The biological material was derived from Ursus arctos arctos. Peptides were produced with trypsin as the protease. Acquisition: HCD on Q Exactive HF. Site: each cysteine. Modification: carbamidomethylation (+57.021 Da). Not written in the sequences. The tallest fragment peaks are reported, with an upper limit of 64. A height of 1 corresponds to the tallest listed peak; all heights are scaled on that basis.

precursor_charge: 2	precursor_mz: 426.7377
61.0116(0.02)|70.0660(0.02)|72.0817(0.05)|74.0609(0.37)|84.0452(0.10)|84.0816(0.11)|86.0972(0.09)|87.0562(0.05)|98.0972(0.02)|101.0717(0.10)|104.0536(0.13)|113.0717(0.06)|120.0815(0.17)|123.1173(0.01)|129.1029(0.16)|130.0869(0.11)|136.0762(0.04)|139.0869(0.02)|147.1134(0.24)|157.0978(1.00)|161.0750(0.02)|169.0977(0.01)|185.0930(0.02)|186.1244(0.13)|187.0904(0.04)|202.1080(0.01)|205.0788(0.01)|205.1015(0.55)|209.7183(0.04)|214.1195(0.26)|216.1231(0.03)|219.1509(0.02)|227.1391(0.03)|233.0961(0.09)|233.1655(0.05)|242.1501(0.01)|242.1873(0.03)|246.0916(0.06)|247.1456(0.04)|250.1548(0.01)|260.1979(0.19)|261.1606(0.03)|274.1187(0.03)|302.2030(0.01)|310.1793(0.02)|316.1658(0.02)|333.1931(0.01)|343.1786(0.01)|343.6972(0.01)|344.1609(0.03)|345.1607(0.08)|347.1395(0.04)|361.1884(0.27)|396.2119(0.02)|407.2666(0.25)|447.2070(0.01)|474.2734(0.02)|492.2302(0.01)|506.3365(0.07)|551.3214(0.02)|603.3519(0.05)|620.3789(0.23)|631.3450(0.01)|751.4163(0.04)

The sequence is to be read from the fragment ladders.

The precursor at m/z 426.7377, charge 2+, has a neutral mass of 851.461 Da.

y series, read from the C-terminus, beginning at water plus a proton (19.018):
y1 147.1134: +128.0956 = K
y2 260.1979: +113.0845 = L/I
y3 407.2666: +147.0687 = F
y4 506.3365: +99.0699 = V
y5 620.3789: +114.0424 = N
y6 751.4163: +131.0374 = M
Spacing between the final y ion and MH+: 101.05 = T

b series, N-terminal residue first, counted from a proton (1.007):
b2 233.0961: +232.0888 = possibly M + T
b3 347.1395: +114.0434 = N

The matched peptide is TMNVFLK, calculated mass 851.458 Da. These steps cannot tell L from I.

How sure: 0.99
Peak annotations: y1 (147.1134), y2 (260.1979), y3 (407.2666), y4 (506.3365), y5 (620.3789), y6 (751.4163), b2 (233.0961), b3 (347.1395), y1-H2O (129.1029), y1-NH3 (130.0869), y2-H2O (242.1873), y5-NH3 (603.3519), a1 (74.0609), a2 (205.1015), int(NV-CO) (186.1244), int(NV) (214.1195), int(VF-CO) (219.1509), int(FL-CO) (233.1655), int(MN) (246.0916), int(VF) (247.1456), int(FL) (261.1606), int(MNV) (345.1607), int(NVF) (361.1884), int(NVFL) (474.2734), int(MNVF) (492.2302), imm. V (72.0817), imm. K-NH3 (84.0816), imm. L/I (86.0972), imm. N (87.0562), imm. M (104.0536), imm. F (120.0815)